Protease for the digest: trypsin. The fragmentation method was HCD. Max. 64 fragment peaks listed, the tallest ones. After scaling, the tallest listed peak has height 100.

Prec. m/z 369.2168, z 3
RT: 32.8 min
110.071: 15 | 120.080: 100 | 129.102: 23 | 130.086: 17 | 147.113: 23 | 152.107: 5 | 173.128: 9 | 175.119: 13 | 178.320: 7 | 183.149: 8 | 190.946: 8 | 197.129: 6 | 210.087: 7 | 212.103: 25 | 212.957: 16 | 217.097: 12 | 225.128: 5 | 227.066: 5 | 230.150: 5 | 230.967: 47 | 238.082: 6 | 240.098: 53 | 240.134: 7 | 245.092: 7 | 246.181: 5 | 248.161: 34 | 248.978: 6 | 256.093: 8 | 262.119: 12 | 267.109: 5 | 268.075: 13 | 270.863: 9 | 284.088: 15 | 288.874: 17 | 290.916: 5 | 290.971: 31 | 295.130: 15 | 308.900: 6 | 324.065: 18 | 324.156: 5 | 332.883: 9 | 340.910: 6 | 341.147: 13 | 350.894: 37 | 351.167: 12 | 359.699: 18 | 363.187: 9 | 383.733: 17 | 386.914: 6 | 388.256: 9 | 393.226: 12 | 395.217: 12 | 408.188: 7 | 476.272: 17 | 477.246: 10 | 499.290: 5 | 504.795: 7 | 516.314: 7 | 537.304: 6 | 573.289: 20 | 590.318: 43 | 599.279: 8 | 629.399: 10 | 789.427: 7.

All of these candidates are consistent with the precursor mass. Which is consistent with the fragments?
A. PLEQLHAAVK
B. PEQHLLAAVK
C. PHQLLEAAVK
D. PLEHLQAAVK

Pick D, PLEHLQAAVK. For the b and y ions, the match counts are 8 for A, 7 for B, 7 for C and 11 for D.

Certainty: 0.99
Assigned peaks: 110.071 (imm. H) | 129.102 (y1-H2O) | 130.086 (y1-NH3) | 147.113 (y1) | 183.149 (a2) | 246.181 (y2) | 359.699 (b6++) | 383.733 (y7++) | 388.256 (y4) | 395.217 (b7++) | 477.246 (b4) | 499.290 (y5-NH3) | 504.795 (y9++) | 516.314 (y5) | 629.399 (y6) | 789.427 (b7)